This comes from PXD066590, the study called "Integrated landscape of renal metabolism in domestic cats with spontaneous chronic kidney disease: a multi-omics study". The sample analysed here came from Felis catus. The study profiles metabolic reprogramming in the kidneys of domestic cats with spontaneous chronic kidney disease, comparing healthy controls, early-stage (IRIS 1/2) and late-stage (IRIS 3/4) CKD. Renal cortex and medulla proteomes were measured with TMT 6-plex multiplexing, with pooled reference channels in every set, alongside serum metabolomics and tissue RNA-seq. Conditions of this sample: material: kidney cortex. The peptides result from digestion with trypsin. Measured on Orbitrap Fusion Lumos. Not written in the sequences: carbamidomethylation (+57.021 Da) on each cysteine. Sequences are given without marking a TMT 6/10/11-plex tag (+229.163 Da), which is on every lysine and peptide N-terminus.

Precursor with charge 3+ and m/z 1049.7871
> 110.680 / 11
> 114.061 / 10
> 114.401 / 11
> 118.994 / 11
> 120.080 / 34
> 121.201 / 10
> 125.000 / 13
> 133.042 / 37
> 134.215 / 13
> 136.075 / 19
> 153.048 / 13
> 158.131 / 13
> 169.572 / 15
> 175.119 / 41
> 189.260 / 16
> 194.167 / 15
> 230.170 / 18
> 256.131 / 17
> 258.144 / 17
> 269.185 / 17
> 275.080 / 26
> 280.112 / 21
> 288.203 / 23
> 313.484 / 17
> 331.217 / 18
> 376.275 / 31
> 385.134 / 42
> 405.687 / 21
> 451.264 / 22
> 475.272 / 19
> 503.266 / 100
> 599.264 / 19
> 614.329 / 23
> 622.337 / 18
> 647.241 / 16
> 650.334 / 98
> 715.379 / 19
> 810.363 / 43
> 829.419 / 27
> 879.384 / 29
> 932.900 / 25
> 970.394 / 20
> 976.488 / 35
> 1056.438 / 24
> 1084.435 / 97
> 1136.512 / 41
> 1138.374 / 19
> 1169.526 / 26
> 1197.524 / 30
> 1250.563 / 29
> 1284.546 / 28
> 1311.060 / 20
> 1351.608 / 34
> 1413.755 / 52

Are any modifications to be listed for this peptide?
No, nothing to report.

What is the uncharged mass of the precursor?
3146.339 Da [(m/z − 1.00728) × 3].

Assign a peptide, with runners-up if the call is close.
DSAFCCNLSPGDDQTNCFNTYYLR
Reliability: 99%
Close rivals: n/a

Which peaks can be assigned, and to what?
175.119: y1 +R, 288.203: y2 +L, 451.264: y3 +Y, 614.329: y4 +Y, 715.379: y5 +T, 829.419: y6 +N, 976.488: y7 +F, 1136.512: y8 +C, 1250.563: y9 +N, 1351.608: y10 +T, 503.266: b3 +DSA, 650.334: b4 +F, 810.363: b5 +C, 970.394: b6 +C, 1084.435: b7 +N, 1197.524: b8 +L, 1284.546: b9 +S, 475.272: a3, 622.337: a4, 1056.438: a7, 1169.526: a8, 275.080: int. CN, 385.134: int. PGDD, 120.080: imm. F, 133.042: imm. C(cam), 136.075: imm. Y, 230.170: tag ion

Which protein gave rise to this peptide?
Extracellular matrix protein 1 (ECM1, A0ABI7ZTE5), residues 470 to 493.

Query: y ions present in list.
y1, y2, y3, y4, y5, y6, y7, y8, y9 and y10.

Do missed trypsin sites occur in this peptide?
It has none.

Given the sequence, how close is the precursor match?
The deviation from the calculated m/z of 1049.7863 is +0.7 ppm.